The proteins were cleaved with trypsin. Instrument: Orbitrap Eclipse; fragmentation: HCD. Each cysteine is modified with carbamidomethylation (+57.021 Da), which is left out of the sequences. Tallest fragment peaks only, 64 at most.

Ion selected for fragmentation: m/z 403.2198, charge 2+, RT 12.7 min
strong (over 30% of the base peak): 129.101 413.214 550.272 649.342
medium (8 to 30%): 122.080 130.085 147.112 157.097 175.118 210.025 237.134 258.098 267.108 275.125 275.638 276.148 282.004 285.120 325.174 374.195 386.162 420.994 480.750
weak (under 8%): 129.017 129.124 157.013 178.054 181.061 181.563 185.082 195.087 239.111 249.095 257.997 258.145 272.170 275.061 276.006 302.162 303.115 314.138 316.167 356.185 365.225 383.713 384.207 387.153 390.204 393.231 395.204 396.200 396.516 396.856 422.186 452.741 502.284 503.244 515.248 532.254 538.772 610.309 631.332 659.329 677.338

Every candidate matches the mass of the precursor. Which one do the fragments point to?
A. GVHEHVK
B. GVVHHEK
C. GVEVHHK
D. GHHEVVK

Selected: B, GVVHHEK. The b and y ions that match come to 5 for A, 9 for B, 5 for C and 3 for D.

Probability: 90%
Ion assignments: 129.101 = a2, 130.085 = y1-NH3, 147.112 = y1, 157.097 = b2, 237.134 = VH internal, 258.145 = y2-H2O, 267.108 = HE internal, 275.125 = HH internal, 275.638 = y4 2+, 316.167 = y5-H2O 2+, 325.174 = y5 2+, 374.195 = VHH internal, 393.231 = b4, 395.204 = y3-H2O, 413.214 = y3, 532.254 = y4-H2O, 550.272 = y4, 631.332 = y5-H2O, 649.342 = y5, 659.329 = b6